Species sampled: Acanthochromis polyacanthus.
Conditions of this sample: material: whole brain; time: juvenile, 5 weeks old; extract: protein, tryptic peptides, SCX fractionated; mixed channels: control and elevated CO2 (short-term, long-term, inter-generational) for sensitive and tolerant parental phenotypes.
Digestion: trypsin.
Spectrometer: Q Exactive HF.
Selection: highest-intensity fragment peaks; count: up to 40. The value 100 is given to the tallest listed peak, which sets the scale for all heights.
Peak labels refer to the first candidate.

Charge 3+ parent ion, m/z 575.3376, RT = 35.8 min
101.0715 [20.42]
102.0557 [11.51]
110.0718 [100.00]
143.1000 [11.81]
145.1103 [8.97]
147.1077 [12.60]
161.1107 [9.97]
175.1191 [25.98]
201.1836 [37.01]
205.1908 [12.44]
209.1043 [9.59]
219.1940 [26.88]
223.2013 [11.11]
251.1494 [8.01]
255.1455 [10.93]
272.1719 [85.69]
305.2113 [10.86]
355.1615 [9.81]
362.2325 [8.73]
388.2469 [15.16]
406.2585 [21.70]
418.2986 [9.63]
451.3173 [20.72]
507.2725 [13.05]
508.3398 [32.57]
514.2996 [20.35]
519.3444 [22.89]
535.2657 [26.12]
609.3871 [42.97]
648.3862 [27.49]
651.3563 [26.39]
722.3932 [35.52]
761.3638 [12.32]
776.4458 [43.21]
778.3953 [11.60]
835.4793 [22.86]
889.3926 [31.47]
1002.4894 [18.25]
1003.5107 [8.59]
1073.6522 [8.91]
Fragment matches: 175.1191 -> y1 +R, 272.1719 -> y2 +P, 514.2996 -> y4 +LE, 651.3563 -> y5 +H, 722.3932 -> y6 +A, 835.4793 -> y7 +L, 406.2585 -> b1 +(itraq8)-T, 519.3444 -> b2 +L, 648.3862 -> b3 +E, 776.4458 -> b4 +Q, 1073.6522 -> b7 +LLA, 255.1455 -> y2-NH3, 209.1043 -> int AH, 251.1494 -> int HL, 101.0715 -> Q immonium, 102.0557 -> E immonium, 110.0718 -> H immonium, 305.2113 -> tag ion
Candidate: (itraq8)-TLEQLLAHLEPR (99%)
Mods: an iTRAQ 8-plex tag on the N-terminus; Molecular formula: C70[13C]7H130N21[15N]O22; Calculated monoisotopic mass: 1722.9935 Da; Explained intensity: 57%; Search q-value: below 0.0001; Observed mass: 1722.991 Da; Order taken from the database: L9-E10